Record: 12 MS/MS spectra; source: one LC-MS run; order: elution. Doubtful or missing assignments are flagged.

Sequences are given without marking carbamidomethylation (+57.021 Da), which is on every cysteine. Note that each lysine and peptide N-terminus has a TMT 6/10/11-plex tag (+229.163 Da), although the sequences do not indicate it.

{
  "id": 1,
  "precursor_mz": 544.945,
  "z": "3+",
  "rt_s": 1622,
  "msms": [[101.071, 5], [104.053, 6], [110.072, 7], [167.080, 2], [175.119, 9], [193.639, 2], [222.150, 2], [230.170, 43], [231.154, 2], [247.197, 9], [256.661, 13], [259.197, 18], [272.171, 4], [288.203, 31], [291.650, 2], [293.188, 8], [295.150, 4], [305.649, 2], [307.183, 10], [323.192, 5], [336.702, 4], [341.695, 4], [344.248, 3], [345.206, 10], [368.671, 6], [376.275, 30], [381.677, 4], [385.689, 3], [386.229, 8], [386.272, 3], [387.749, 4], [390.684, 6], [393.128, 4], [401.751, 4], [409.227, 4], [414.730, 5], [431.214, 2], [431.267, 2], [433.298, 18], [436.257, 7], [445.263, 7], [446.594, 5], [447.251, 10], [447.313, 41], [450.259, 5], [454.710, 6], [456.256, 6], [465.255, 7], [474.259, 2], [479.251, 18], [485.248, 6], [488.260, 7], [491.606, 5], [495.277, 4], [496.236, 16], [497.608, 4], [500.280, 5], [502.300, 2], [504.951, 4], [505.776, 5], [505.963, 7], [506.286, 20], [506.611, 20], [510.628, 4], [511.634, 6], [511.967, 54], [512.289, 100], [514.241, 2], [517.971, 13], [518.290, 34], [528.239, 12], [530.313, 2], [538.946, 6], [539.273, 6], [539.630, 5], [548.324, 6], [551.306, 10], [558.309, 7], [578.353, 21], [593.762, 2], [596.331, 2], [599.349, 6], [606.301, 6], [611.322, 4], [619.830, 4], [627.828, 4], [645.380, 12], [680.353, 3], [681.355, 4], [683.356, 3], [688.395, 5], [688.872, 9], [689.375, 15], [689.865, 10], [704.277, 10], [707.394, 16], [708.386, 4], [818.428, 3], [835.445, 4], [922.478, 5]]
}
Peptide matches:
1. RGS(ph)TSQEMAK, 0.98
What each peak is: 376.28 -> y1 | 447.31 -> y2 | 578.35 -> y3 | 707.39 -> y4 | 922.48 -> y6 | 386.27 -> b1 | 193.64 -> b1 2+ | 222.15 -> b2 2+ | 305.65 -> b3 2+ | 528.24 -> b7 2+ | 593.76 -> b8 2+ | 818.43 -> y5-NH3 | 409.23 -> y5-H2O 2+ | 256.66 -> b3-H3PO4 2+ | 307.18 -> b4-H3PO4 2+ | 390.68 -> b5-H2O 2+ | 414.73 -> b6-H3PO4 2+ | 454.71 -> b6-H2O 2+ | 479.25 -> b7-H3PO4 2+ | 512.29 -> prec-H3PO4 3+ | 539.27 -> prec-NH3 3+ | 101.07 -> immonium Q | 104.05 -> immonium M | 230.17 -> whole tag

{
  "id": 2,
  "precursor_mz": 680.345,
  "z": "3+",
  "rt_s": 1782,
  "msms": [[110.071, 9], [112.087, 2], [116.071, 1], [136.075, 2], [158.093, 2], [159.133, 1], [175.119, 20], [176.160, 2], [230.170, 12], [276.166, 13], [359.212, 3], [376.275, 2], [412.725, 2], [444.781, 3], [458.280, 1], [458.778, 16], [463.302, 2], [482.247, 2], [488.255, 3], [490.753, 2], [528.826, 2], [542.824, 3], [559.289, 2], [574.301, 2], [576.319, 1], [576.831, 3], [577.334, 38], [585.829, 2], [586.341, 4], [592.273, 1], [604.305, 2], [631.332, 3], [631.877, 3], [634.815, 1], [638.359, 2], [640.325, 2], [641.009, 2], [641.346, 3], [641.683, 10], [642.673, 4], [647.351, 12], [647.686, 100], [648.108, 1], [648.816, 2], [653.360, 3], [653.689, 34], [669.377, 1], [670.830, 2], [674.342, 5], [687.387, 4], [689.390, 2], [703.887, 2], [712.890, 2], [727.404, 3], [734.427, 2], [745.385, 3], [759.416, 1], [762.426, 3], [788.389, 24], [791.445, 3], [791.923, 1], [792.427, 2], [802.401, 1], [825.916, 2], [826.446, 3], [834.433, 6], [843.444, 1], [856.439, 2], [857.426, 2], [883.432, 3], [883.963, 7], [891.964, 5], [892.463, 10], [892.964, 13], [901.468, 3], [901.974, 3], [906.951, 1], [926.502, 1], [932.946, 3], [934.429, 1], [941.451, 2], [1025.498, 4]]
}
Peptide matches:
1. EEAKPAS(ph)PSSVQDR, 0.99
What each peak is: 175.12 -> y1 | 604.31 -> y5 | 788.39 -> y7 | 359.21 -> b1 | 488.26 -> b2 | 559.29 -> b3 | 458.78 -> b4 2+ | 542.82 -> b6 2+ | 158.09 -> y1-NH3 | 1025.50 -> y10-H3PO4 | 727.40 -> y12-H3PO4 2+ | 791.92 -> y13-H3PO4 2+ | 577.33 -> b7-H3PO4 2+ | 669.38 -> b9-H3PO4 2+ | 712.89 -> b10-H3PO4 2+ | 762.43 -> b11-H3PO4 2+ | 883.96 -> b13-H3PO4 2+ | 647.69 -> prec-H3PO4 3+ | 674.34 -> prec-H2O 3+ | 112.09 -> immonium R-NH3 | 230.17 -> whole tag | 792.43 -> y13-H3PO4 2+ isotope

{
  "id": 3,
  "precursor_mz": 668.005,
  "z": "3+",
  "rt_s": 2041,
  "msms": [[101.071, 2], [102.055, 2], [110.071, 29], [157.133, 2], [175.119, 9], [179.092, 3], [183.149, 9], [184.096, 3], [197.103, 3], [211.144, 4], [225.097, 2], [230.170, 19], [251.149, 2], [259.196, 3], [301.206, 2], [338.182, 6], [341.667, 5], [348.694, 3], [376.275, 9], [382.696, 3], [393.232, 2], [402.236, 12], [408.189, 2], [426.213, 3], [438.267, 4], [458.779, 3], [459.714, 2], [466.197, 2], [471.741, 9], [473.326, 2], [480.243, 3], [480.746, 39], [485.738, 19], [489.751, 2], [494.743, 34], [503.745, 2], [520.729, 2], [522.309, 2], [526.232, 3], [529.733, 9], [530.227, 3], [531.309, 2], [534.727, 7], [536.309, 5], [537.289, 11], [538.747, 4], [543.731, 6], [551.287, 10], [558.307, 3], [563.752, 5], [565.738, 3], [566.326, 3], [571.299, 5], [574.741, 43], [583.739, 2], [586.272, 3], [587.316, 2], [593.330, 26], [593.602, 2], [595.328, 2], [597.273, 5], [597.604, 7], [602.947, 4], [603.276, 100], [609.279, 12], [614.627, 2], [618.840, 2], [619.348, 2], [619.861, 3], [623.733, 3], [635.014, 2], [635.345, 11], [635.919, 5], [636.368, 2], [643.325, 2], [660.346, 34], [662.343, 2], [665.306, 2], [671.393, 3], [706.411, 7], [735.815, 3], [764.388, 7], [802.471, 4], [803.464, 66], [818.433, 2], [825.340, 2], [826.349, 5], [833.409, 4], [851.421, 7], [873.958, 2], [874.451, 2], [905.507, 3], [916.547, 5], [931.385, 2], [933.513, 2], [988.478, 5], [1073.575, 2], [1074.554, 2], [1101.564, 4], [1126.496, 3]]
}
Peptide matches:
1. AHQS(ph)ESHLPIGCK, 0.95
2. AHQSES(ph)HLPIGCK, 0.05
Same sequence; the site is what is uncertain.
What each peak is for the first candidate: 376.28 -> y1 | 536.31 -> y2 | 593.33 -> y3 | 706.41 -> y4 | 803.46 -> y5 | 402.24 -> y5 2+ | 916.55 -> y6 | 458.78 -> y6 2+ | 635.35 -> y9 2+ | 301.21 -> b1 | 438.27 -> b2 | 566.33 -> b3 | 543.73 -> b7 2+ | 764.39 -> b5-H3PO4 | 382.70 -> b5-H3PO4 2+ | 851.42 -> b6-H3PO4 | 931.39 -> b6-H2O | 426.21 -> b6-H3PO4 2+ | 466.20 -> b6-H2O 2+ | 988.48 -> b7-H3PO4 | 494.74 -> b7-H3PO4 2+ | 534.73 -> b7-H2O 2+ | 1101.56 -> b8-H3PO4 | 551.29 -> b8-H3PO4 2+ | 338.18 -> SHL internal | 101.07 -> immonium Q | 102.06 -> immonium E | 110.07 -> immonium H | 230.17 -> whole tag

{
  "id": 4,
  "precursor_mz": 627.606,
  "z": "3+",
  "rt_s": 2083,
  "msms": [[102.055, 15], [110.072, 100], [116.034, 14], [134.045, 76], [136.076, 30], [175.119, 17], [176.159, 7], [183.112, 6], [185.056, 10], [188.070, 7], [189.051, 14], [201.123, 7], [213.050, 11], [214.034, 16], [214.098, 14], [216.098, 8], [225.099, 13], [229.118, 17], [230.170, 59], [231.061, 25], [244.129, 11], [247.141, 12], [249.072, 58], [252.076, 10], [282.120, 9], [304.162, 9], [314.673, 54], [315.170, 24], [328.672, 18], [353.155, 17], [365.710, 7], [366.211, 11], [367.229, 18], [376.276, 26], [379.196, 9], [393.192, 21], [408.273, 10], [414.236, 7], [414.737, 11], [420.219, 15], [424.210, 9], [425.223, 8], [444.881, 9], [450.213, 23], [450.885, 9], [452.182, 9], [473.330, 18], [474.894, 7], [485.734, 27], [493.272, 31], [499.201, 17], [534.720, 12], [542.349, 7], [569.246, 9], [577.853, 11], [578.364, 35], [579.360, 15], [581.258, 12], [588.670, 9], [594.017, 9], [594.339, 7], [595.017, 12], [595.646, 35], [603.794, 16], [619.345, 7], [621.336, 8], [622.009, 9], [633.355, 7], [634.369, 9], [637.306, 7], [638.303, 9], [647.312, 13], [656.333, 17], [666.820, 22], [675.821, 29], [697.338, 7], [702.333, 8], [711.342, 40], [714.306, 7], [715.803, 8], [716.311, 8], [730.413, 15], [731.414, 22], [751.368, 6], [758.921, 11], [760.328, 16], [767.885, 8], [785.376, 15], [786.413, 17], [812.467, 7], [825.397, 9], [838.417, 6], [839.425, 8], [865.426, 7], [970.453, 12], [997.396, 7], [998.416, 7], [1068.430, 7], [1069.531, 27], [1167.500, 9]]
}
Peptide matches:
1. HGS(ph)YENAVHSGALDD, 0.99
What each peak is: 134.05 -> y1 | 249.07 -> y2 | 714.31 -> y7 | 367.23 -> b1 | 997.40 -> b6 | 499.20 -> b6 2+ | 1068.43 -> b7 | 534.72 -> b7 2+ | 1167.50 -> b8 | 760.33 -> b12 2+ | 116.03 -> y1-H2O | 231.06 -> y2-H2O | 493.27 -> b3-H3PO4 | 247.14 -> b3-H3PO4 2+ | 656.33 -> b4-H3PO4 | 328.67 -> b4-H3PO4 2+ | 785.38 -> b5-H3PO4 | 393.19 -> b5-H3PO4 2+ | 450.21 -> b6-H3PO4 2+ | 970.45 -> b7-H3PO4 | 485.73 -> b7-H3PO4 2+ | 1069.53 -> b8-H3PO4 | 603.79 -> b9-H3PO4 2+ | 647.31 -> b10-H3PO4 2+ | 675.82 -> b11-H3PO4 2+ | 715.80 -> b11-H2O 2+ | 711.34 -> b12-H3PO4 2+ | 767.89 -> b13-H3PO4 2+ | 825.40 -> b14-H3PO4 2+ | 201.12 -> LD-CO internal | 216.10 -> SGA internal | 225.10 -> HS internal | 229.12 -> LD internal | 282.12 -> HSG internal | 353.16 -> HSGA internal | 102.06 -> immonium E | 110.07 -> immonium H | 136.08 -> immonium Y | 230.17 -> whole tag | 716.31 -> b11-H2O 2+ isotope

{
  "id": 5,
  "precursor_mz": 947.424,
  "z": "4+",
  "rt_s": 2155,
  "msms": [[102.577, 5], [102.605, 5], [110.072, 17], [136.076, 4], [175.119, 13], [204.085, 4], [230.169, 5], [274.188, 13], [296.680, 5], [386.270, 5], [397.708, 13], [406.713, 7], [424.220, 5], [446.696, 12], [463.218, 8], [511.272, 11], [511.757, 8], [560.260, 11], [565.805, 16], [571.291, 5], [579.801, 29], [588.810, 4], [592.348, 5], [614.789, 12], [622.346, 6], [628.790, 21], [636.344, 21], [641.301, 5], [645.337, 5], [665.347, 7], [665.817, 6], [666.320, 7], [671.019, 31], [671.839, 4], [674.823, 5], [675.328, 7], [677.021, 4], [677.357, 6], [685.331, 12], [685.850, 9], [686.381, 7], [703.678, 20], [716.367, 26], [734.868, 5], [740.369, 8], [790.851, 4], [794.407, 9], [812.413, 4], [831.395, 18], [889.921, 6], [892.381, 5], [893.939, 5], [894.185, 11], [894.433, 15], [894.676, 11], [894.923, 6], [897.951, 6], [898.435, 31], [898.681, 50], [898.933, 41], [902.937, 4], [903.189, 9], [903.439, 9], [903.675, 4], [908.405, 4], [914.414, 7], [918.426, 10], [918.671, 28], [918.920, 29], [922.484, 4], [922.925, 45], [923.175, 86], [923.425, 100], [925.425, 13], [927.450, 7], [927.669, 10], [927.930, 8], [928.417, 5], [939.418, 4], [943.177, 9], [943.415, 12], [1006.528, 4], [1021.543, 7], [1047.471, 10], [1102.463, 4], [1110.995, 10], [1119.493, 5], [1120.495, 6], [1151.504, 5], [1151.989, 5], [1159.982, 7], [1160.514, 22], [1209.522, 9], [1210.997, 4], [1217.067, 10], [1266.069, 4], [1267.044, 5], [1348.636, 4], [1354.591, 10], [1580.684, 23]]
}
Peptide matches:
1. RHS(ph)SDINHLVTQGRES(ph)PEGSYTDDANQEVR, 0.90
2. RHSS(ph)DINHLVTQGRES(ph)PEGSYTDDANQEVR, 0.05
Same sequence; the site is what is uncertain.
What each peak is for the first candidate: 175.12 -> y1 | 274.19 -> y2 | 645.34 -> y5 | 716.37 -> y6 | 831.40 -> y7 | 1047.47 -> y9 | 1354.59 -> y12 | 1580.68 -> y14 | 790.85 -> y14 2+ | 1159.98 -> y20 2+ | 1209.52 -> y21 2+ | 1266.07 -> y22 2+ | 386.27 -> b1 | 892.38 -> b5 | 446.70 -> b5 2+ | 560.26 -> b7 2+ | 628.79 -> b8 2+ | 685.33 -> b9 2+ | 734.87 -> b10 2+ | 1217.07 -> b18 2+ | 928.42 -> y8-H2O | 1111.00 -> y20-H3PO4 2+ | 1160.51 -> y21-H3PO4 2+ | 592.35 -> b3-H3PO4 | 296.68 -> b3-H3PO4 2+ | 794.41 -> b5-H3PO4 | 397.71 -> b5-H3PO4 2+ | 1021.54 -> b7-H3PO4 | 511.27 -> b7-H3PO4 2+ | 579.80 -> b8-H3PO4 2+ | 636.34 -> b9-H3PO4 2+ | 922.93 -> prec-H3PO4 4+ | 943.18 -> prec-NH3 4+ | 110.07 -> immonium H | 136.08 -> immonium Y | 230.17 -> whole tag | 923.18 -> prec-H3PO4 4+ isotope | 923.43 -> prec-H3PO4 4+ 2nd isotope

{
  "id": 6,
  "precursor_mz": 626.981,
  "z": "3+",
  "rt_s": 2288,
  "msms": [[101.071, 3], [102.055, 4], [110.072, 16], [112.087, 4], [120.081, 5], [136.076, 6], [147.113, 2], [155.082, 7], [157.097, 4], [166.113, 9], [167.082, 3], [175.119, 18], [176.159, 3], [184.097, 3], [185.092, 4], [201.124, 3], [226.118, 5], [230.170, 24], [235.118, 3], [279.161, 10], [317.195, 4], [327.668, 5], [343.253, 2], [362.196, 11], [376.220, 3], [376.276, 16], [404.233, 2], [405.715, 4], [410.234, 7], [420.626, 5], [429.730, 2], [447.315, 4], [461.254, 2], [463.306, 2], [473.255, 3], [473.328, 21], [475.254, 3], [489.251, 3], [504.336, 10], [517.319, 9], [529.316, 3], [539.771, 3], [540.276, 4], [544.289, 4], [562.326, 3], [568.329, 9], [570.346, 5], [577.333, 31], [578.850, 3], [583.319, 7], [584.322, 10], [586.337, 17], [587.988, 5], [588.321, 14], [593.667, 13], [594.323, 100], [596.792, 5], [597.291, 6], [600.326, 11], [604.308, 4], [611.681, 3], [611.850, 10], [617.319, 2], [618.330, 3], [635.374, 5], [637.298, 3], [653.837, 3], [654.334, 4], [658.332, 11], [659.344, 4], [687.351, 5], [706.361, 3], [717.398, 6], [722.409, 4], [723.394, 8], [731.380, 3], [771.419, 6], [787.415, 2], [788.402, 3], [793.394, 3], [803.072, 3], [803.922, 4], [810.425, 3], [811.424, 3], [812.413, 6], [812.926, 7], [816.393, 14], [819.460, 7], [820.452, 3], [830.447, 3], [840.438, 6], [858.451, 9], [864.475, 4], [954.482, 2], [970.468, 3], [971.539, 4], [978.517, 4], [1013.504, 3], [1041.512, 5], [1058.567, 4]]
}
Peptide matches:
1. NEAGGLSLSPS(ph)PERR, 0.98
What each peak is: 175.12 -> y1 | 166.11 -> y2 2+ | 279.16 -> y4 2+ | 473.26 -> b2 | 544.29 -> b3 | 658.33 -> b5 | 771.42 -> b6 | 858.45 -> b7 | 971.54 -> b8 | 1058.57 -> b9 | 723.39 -> y6-H3PO4 | 362.20 -> y6-H3PO4 2+ | 810.43 -> y7-H3PO4 | 405.72 -> y7-H3PO4 2+ | 840.44 -> b7-H2O | 803.92 -> b14-H3PO4 2+ | 594.32 -> prec-H3PO4 3+ | 102.06 -> immonium E | 112.09 -> immonium R-NH3 | 230.17 -> whole tag

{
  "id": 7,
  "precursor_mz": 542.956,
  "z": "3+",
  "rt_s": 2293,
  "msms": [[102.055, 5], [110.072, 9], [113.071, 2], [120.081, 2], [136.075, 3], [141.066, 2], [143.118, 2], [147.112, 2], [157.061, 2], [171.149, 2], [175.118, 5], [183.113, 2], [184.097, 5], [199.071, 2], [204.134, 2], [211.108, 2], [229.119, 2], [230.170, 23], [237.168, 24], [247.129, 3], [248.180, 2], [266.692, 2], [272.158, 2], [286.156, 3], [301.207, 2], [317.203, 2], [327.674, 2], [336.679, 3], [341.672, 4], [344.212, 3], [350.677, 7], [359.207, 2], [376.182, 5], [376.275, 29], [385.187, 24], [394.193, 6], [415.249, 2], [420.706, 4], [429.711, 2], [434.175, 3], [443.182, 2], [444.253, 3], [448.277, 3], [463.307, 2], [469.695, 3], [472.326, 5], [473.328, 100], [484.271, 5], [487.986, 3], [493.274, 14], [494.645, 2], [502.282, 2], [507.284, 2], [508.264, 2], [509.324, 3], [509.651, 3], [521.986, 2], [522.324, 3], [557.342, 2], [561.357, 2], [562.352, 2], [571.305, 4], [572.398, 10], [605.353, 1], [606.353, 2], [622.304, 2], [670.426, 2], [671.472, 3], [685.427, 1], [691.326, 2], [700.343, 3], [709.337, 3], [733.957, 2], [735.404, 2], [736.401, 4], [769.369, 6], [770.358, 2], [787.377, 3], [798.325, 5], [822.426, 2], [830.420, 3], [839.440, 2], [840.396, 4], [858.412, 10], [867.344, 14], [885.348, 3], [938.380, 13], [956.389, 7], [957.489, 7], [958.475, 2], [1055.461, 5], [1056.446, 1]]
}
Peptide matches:
1. NASS(ph)ESAVVPK, 0.75
2. NAS(ph)SESAVVPK, 0.20
Same sequence; the site is what is uncertain.
What each peak is for the first candidate: 376.28 -> y1 | 473.33 -> y2 | 237.17 -> y2 2+ | 572.40 -> y3 | 671.47 -> y4 | 344.21 -> b1 | 415.25 -> b2 | 502.28 -> b3 | 798.33 -> b5 | 885.35 -> b6 | 956.39 -> b7 | 1055.46 -> b8 | 484.27 -> b3-H2O | 571.31 -> b4-H3PO4 | 700.34 -> b5-H3PO4 | 787.38 -> b6-H3PO4 | 867.34 -> b6-H2O | 858.41 -> b7-H3PO4 | 938.38 -> b7-H2O | 957.49 -> b8-H3PO4 | 102.06 -> immonium E | 230.17 -> whole tag

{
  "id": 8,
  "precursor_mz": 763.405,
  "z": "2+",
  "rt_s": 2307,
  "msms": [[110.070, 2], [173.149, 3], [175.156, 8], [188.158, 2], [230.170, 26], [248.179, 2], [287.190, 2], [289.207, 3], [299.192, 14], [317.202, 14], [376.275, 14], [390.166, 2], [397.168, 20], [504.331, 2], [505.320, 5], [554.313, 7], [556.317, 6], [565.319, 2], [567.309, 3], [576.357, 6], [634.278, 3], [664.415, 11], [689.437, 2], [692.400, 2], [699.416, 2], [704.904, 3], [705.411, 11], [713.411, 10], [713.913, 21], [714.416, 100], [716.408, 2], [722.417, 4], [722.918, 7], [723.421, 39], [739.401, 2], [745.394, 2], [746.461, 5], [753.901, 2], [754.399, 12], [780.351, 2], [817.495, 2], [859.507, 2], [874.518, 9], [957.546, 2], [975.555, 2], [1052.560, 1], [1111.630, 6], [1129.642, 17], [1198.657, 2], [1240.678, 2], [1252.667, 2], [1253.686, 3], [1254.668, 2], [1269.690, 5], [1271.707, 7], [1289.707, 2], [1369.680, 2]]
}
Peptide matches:
1. S(ph)PGTGAGLAEK, 0.99
What each peak is: 376.28 -> y1 | 505.32 -> y2 | 576.36 -> y3 | 689.44 -> y4 | 746.46 -> y5 | 817.50 -> y6 | 874.52 -> y7 | 975.56 -> y8 | 1129.64 -> y10 | 565.32 -> y10 2+ | 397.17 -> b1 | 780.35 -> b6 | 957.55 -> y8-H2O | 1111.63 -> y10-H2O | 556.32 -> y10-H2O 2+ | 554.31 -> b4-H3PO4 | 634.28 -> b4-H2O | 739.40 -> b7-H3PO4 | 1052.56 -> b10-H3PO4 | 714.42 -> prec-H3PO4 2+ | 754.40 -> prec-H2O 2+ | 230.17 -> whole tag

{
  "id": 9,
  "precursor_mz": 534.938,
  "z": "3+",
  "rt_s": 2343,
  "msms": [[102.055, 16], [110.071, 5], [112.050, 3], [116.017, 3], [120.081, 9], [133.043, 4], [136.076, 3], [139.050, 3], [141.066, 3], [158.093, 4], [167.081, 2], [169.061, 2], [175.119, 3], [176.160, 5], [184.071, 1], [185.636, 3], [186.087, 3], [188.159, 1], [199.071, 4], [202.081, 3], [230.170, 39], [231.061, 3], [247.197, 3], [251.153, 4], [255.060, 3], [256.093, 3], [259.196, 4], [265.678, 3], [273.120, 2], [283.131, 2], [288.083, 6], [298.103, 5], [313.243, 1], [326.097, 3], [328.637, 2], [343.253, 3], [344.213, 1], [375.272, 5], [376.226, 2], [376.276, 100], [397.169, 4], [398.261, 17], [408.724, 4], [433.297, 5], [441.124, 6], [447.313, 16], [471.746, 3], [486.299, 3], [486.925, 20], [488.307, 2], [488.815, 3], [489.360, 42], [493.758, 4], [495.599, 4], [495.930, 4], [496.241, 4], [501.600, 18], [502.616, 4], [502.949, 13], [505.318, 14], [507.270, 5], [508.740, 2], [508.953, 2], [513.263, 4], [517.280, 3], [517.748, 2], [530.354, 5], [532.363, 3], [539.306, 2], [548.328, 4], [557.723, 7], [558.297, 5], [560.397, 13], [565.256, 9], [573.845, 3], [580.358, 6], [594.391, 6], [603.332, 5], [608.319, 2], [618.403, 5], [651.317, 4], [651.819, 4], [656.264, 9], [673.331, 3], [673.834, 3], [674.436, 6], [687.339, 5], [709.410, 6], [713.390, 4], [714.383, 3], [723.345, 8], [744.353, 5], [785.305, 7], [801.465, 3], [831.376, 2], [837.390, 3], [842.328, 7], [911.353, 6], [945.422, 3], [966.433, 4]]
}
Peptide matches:
1. S(ph)VCEGSNALK, 0.99
What each peak is: 376.28 -> y1 | 489.36 -> y2 | 560.40 -> y3 | 674.44 -> y4 | 397.17 -> b1 | 496.24 -> b2 | 656.26 -> b3 | 785.31 -> b4 | 842.33 -> b5 | 801.47 -> y6-NH3 | 398.26 -> b2-H3PO4 | 558.30 -> b3-H3PO4 | 687.34 -> b4-H3PO4 | 744.35 -> b5-H3PO4 | 831.38 -> b6-H3PO4 | 911.35 -> b6-H2O | 945.42 -> b7-H3PO4 | 273.12 -> SNA internal | 102.06 -> immonium E | 133.04 -> immonium C(cam) | 230.17 -> whole tag

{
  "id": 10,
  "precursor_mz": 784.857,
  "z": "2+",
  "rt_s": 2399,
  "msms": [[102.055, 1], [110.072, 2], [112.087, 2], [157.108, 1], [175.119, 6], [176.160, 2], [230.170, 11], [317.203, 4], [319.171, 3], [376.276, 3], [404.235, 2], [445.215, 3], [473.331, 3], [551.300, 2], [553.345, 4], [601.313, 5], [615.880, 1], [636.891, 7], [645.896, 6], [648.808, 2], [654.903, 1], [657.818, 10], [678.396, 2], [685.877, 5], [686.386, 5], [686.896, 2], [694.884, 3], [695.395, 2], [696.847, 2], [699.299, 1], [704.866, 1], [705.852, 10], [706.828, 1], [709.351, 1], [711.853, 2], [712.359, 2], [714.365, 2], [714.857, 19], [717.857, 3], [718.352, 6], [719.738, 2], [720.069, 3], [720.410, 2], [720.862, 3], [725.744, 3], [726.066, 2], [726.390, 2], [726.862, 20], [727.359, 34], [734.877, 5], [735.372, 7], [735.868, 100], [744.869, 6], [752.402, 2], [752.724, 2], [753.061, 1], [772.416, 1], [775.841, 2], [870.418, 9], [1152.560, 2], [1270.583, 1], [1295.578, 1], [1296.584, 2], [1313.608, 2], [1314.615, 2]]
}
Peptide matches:
1. SSFFGDRGS(ph)GSR, 0.90
2. SSFFGDRGSGS(ph)R, 0.05
Same sequence; the site is what is uncertain.
What each peak is for the first candidate: 175.12 -> y1 | 319.17 -> y3 | 699.30 -> y6 | 317.20 -> b1 | 404.24 -> b2 | 551.30 -> b3 | 870.42 -> b6 | 157.11 -> y1-H2O | 445.22 -> y5-H3PO4 | 601.31 -> y6-H3PO4 | 1152.56 -> b9-H3PO4 | 648.81 -> b11-H3PO4 2+ | 735.87 -> prec-H3PO4 2+ | 775.84 -> prec-H2O 2+ | 112.09 -> immonium R-NH3 | 230.17 -> whole tag

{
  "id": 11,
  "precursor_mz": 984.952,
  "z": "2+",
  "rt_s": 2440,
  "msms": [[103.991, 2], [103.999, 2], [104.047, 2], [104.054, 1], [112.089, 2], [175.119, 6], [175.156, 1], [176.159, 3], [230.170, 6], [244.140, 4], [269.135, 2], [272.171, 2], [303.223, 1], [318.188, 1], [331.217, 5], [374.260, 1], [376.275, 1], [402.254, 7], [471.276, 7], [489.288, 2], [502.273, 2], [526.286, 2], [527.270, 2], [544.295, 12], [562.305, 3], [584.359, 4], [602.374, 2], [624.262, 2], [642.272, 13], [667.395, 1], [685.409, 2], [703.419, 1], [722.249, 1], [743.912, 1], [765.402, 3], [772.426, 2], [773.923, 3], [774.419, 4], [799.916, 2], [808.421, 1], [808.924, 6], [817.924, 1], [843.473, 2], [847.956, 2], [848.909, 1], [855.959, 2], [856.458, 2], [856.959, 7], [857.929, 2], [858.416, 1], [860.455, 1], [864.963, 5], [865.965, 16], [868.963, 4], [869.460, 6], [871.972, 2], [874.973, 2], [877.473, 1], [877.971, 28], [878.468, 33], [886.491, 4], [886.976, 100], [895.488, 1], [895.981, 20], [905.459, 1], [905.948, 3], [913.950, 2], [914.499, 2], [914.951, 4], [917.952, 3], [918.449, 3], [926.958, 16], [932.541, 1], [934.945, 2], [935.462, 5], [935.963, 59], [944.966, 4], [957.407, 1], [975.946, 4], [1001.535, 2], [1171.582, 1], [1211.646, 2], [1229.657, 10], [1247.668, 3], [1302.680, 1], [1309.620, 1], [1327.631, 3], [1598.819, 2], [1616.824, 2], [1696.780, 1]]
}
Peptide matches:
1. TASLTS(ph)AASIDGSRS(ph)R, 0.85
2. TASLTSAAS(ph)IDGSRS(ph)R, 0.05
Same sequence; the site is what is uncertain.
What each peak is for the first candidate: 175.12 -> y1 | 642.27 -> y5 | 957.41 -> y8 | 331.22 -> b1 | 402.25 -> b2 | 489.29 -> b3 | 602.37 -> b4 | 703.42 -> b5 | 1327.63 -> b11 | 244.14 -> y2-H3PO4 | 544.30 -> y5-H3PO4 | 624.26 -> y5-H2O | 471.28 -> b3-H2O | 584.36 -> b4-H2O | 685.41 -> b5-H2O | 843.47 -> b7-H3PO4 | 1001.54 -> b9-H3PO4 | 1229.66 -> b11-H3PO4 | 1309.62 -> b11-H2O | 765.40 -> b14-H3PO4 2+ | 848.91 -> b15-H3PO4 2+ | 303.22 -> a1 | 374.26 -> a2 | 935.96 -> prec-H3PO4 2+ | 975.95 -> prec-H2O 2+ | 230.17 -> whole tag

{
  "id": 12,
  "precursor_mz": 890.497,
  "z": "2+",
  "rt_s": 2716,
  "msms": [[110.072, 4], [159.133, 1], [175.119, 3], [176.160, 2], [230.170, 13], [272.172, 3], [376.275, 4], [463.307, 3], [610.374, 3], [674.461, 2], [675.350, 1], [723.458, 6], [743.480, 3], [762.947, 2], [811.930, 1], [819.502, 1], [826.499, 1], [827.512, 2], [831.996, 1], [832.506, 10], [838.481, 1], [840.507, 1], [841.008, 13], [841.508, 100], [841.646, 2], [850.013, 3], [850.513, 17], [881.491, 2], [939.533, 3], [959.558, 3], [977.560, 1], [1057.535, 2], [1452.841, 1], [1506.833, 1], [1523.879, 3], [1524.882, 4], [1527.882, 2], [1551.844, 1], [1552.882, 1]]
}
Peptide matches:
1. SKS(ph)TDIFSK, 0.90
2. S(ph)KSTDIFSK, 0.05
Same sequence; the site is what is uncertain.
What each peak is for the first candidate: 376.28 -> y1 | 463.31 -> y2 | 610.37 -> y3 | 723.46 -> y4 | 838.48 -> y5 | 939.53 -> y6 | 674.46 -> b2 | 1057.54 -> b5 | 743.48 -> b3-H3PO4 | 959.56 -> b5-H3PO4 | 841.51 -> prec-H3PO4 2+ | 881.49 -> prec-H2O 2+ | 230.17 -> whole tag

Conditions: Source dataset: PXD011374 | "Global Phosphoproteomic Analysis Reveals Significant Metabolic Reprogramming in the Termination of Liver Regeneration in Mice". Sample source (organism): Mus musculus. The proteins underwent trypsin digestion. Fragmentation was carried out by HCD, with Q Exactive Plus as the instrument.